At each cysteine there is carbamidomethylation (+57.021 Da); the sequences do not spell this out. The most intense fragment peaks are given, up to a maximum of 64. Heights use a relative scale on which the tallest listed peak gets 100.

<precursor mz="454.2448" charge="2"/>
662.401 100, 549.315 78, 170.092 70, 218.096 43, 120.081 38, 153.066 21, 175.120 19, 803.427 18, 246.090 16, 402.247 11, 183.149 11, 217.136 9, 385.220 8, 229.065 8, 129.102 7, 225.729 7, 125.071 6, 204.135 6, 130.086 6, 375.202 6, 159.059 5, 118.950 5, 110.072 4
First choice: NMLFNLR (99%)
Formula: C40H66N12O10S
Calculated mass: 906.4746 Da
Precursor mass error: +0.5 ppm
Bonds covered: 4 of 6
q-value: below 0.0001
Taxon: Solanum lycopersicum
Neutral mass: 906.475 Da
Fragment matches: 175.120 [y(1)], 402.247 [y(3)], 549.315 [y(4)], 662.401 [y(5)], 246.090 [b(2)], 385.220 [y(3)-NH3], 229.065 [b(2)-NH3], 218.096 [a(2)], 375.202 [int(LFN)], 120.081 [imm(F)]

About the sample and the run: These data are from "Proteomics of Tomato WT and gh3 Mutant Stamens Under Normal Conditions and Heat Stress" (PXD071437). Material from Solanum lycopersicum was analysed. Recorded for this sample: strain: Micro-Tom; material: stamens from 10 mm floral buds. Proteins were subjected to digestion with trypsin. Instrument for these spectra: Q Exactive.